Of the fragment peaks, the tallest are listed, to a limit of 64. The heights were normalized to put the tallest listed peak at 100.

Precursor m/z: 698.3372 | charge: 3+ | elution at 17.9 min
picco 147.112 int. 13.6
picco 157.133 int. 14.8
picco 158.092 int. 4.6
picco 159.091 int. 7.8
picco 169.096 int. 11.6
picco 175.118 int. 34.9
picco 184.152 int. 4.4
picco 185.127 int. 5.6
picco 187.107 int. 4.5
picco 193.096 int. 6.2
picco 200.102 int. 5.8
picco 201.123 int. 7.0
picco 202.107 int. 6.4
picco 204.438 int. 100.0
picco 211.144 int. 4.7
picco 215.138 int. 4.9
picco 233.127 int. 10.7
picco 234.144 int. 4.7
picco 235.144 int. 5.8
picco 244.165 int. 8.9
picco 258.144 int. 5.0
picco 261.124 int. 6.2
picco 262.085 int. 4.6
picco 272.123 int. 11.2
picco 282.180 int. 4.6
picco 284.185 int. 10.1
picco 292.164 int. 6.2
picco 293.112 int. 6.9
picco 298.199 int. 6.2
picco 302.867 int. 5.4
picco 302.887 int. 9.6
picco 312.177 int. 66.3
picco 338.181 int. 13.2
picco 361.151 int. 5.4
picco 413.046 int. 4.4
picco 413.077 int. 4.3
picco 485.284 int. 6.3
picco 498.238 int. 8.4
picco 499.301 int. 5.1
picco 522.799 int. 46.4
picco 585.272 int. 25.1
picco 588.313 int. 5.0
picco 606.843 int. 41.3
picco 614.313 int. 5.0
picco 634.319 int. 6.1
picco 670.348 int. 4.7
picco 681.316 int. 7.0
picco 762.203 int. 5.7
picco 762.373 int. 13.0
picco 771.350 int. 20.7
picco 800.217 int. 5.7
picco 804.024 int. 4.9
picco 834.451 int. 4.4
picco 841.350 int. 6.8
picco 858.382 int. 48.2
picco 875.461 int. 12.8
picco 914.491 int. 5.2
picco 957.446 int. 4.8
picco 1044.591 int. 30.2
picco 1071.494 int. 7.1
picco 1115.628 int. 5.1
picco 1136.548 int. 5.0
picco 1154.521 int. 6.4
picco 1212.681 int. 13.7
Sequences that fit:
1. GDVYKAQIM(ox)NVSWSADHR, probability 0.90
Theoretical neutral mass: 2091.9796 Da
Matched intensity: 37%
Measured neutral mass: 2091.990 Da
Marked peaks: 312.177 -> y_2; 858.382 -> y_7; 175.118 -> y_1; 585.272 -> y_5; 771.350 -> y_6; 762.373 -> b_7; 875.461 -> b_8; 272.123 -> b_3; 498.238 -> y_4; 159.091 -> imm. W; 1071.494 -> y_9; 841.350 -> y_7-NH3; 1154.521 -> y_10-CH4SO; 634.319 -> b_6; 361.151 -> int M(ox)NV; 1136.548 -> b_10; 957.446 -> y_8; 158.092 -> y_1-NH3

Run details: Source species: Mus musculus. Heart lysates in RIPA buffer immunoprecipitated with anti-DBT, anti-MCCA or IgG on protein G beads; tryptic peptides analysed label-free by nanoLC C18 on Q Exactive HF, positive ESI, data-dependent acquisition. Sample details: treatment: anti-DBT antibody pull-down. Digested with trypsin. Ion dissociation was performed by HCD.